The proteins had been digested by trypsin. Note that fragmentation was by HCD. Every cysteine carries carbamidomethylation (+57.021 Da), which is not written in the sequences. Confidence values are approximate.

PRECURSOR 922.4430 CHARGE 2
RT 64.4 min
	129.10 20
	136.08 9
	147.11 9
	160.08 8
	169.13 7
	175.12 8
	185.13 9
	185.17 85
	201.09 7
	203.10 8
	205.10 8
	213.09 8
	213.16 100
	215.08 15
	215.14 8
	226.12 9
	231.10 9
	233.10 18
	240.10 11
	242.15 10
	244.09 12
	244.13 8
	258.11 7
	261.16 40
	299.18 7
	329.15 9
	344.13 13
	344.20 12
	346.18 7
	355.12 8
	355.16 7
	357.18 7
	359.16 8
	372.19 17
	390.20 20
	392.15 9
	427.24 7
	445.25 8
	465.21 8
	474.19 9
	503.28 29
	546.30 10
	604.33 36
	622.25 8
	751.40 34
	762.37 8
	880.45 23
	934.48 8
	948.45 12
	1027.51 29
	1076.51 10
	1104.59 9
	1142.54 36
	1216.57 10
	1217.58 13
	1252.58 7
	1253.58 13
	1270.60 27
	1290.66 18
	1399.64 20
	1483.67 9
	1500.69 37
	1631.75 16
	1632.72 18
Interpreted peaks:
mz,ion
147.11,y1
261.16,y2
390.20,y3
503.28,y4
604.33,y5
751.40,y6
880.45,y7
1027.51,y8
1142.54,y9
1270.60,y10
1399.64,y11
1500.69,y12
1631.75,y13
213.16,b2
344.20,b3
445.25,b4
129.10,y1-H2O
244.13,y2-NH3
372.19,y3-H2O
1252.58,y10-H2O
1253.58,y10-NH3
1483.67,y12-NH3
427.24,b4-H2O
185.17,a2
203.10,internal TE-CO
205.10,internal MT-CO
213.09,internal TE-H2O
215.08,internal MT-H2O
215.14,internal TL
231.10,internal TE
233.10,internal MT
240.10,internal EQ-H2O
244.09,internal QD
258.11,internal EQ
346.18,internal LMT
357.18,internal LEN
359.16,internal TEQ
392.15,internal DFE
Possible sequences:
#1 VLMTEQDFEFTLENK: high
Modifications: none | Theoretical neutral mass: 1842.8710 Da | Mass error: +0.3 ppm | Termini: one end was not made by the enzyme | Order taken from the database: V1-L2